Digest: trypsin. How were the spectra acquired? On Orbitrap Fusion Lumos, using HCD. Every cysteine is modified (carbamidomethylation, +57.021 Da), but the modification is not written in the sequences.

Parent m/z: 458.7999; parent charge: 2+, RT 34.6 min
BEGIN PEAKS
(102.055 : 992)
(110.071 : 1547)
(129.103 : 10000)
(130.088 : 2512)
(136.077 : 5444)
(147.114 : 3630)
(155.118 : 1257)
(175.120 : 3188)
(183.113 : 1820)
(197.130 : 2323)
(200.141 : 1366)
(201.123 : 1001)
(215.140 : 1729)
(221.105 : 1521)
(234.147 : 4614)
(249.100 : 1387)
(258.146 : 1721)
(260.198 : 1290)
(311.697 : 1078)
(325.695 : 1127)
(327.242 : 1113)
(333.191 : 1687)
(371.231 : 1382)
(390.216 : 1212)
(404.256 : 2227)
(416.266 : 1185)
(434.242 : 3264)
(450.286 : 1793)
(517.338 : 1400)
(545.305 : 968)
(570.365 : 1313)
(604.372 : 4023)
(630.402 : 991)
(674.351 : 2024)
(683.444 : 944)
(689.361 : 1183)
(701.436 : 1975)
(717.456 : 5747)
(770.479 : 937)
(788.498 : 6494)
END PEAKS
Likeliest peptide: KAISLGISK
Reliability: 99%
Molecular formula: C41H77N11O12 | Error: +10.8 ppm | Intensity explained: 58% | Bonds covered: 8 of 8 | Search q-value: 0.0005 | Neutral mass: 915.585 Da
Annotation: y1-H2O = 129.103; y1-NH3 = 130.088; y1 = 147.114; b2-NH3 = 183.113; b2 = 200.141; IS internal = 201.123; y2 = 234.147; SLG internal = 258.146; ISLG internal = 371.231; y4 = 404.256; p-NH3^2 = 450.286; y5 = 517.338; b6 = 570.365; y6 = 604.372; b7 = 683.444; y7 = 717.456; b8 = 770.479; y8 = 788.498